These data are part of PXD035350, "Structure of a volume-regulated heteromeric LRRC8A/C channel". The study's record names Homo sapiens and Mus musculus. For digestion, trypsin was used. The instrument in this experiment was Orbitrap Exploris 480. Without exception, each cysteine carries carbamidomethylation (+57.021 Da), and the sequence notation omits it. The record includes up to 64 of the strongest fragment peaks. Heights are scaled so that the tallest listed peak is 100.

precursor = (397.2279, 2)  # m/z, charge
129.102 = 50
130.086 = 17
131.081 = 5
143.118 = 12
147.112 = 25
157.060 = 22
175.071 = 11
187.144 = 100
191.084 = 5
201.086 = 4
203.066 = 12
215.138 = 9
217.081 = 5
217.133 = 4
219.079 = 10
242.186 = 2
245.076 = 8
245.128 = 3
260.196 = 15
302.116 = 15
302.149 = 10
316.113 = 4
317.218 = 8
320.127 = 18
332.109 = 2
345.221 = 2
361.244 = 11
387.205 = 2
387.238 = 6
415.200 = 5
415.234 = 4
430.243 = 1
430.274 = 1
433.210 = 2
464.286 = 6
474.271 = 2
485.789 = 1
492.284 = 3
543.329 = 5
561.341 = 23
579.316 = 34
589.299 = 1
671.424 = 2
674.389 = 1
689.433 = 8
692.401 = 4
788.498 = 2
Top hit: TLSMTLK - 0.99
Monoisotopic mass: 792.4415 Da
Matched intensity: 65%
Bonds covered: 6 of 6
Stretches of unproven order: none
Identified fragments:
- 187.144: a2
- 129.102: y1-H2O
- 579.316: y5
- 147.112: y1
- 320.127: SMT internal
- 130.086: y1-NH3
- 260.196: y2
- 302.116: SMT-H2O internal
- 361.244: y3
- 219.079: SM internal
- 215.138: b2
- 191.084: SM-CO internal
- 415.200: b4-H2O
- 692.401: y6
- 492.284: y4
- 433.210: b4
- 242.186: y2-H2O
- 474.271: y4-H2O
- 674.389: y6-H2O
Probable co-eluting peptide: SDEAVKPFGLK/3 at m/z 397.55, with b2 203.066, y3 317.218, b3 332.109, y4 464.286, y5 561.341, y6 689.433, y7 788.498